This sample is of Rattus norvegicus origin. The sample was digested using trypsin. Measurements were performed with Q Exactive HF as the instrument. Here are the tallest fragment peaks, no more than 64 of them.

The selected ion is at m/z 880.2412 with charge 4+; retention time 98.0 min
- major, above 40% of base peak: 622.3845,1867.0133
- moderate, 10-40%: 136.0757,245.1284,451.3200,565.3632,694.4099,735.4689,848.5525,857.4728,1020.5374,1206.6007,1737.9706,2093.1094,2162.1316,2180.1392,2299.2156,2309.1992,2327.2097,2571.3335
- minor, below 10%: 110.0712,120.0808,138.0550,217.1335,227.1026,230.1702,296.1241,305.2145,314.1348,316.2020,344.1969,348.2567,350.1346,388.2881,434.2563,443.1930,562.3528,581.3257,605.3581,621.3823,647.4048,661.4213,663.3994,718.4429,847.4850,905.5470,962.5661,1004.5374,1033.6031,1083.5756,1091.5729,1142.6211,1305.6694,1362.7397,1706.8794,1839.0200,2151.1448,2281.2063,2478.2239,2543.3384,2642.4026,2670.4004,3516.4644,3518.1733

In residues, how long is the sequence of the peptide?
22 residues long.

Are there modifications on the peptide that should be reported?
Yes. Modification entry: a TMTpro tag on the N-terminus, a TMTpro tag on K9 and a TMTpro tag on K22.

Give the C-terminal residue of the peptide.
K = lysine.

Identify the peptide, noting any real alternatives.
[TMTpro]-EFIYYADVK[TMTpro]EPESFPFVILGNK[TMTpro]
Match confidence: 99%

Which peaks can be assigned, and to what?
120.0808 = F immonium, 136.0757 = Y immonium, 217.1335 = internal-FP-CO, 227.1026 = internal-EP, 245.1284 = internal-FP, 296.1241 = internal-PES-H2O, 305.2145 = cleaved tag, 314.1348 = internal-PES, 344.1969 = internal-PFV, 350.1346 = internal-YAD, 434.2563 = b1, 451.3200 = y1, 562.3528 = internal-K[TMTpro]E, 565.3632 = y2, 581.3257 = b2, 605.3581 = y3-NH3, 622.3845 = y3, 647.4048 = internal-DVK[TMTpro], 661.4213 = internal-VK[TMTpro]E, 694.4099 = b3, 718.4429 = y4-NH3, 735.4689 = y4, 848.5525 = y5, 857.4728 = b4, 1020.5374 = b5, 1091.5729 = b6, 1206.6007 = b7, 1305.6694 = b8, 1737.9706 = b9, 1839.0200 = a10, 1867.0133 = b10, 2093.1094 = b12, 2162.1316 = b13-H2O, 2180.1392 = b13, 2299.2156 = a14, 2309.1992 = b14-H2O, 2327.2097 = b14, 2543.3384 = a16, 2571.3335 = b16, 2642.4026 = a17, 2670.4004 = b17